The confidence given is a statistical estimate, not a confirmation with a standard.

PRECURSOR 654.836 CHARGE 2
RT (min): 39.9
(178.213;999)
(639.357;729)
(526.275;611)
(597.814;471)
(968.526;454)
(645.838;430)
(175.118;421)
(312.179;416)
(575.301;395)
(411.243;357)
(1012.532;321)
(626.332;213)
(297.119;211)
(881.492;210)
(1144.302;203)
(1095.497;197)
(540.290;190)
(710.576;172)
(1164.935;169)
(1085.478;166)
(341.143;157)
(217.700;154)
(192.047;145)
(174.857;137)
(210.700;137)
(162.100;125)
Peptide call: (-17.03)-QTQSK(+114.04)IDVHR (99%)
Mods: cyclisation to pyroglutamate on the N-terminus and a diglycine remnant of ubiquitin on K5
Elemental formula: C54H89N19O19
Calculated monoisotopic mass: 1307.6582 Da
Explained intensity: 49%
Bonds covered: 7 of 9
Precursor neutral mass: 1307.657 Da
Peak annotations:
mz,ion
175.12,y_1+
312.18,y_2+
411.24,y_3+
526.28,y_4+
639.36,y_5+
881.49,y_6+
968.53,y_7+
341.14,b_3+
540.29,y_8-NH3++
645.84,parent-H2O++

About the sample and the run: The sample originates from Homo sapiens. Sample details: strain: HEK293T; material: cells; genotype: mysterin RING finger mutant (H4014N) overexpression; extract: K-ε-GG ubiquitin remnant peptide enrichment. The protease used was trypsin. Data were collected with HCD fragmentation on Orbitrap Fusion Lumos.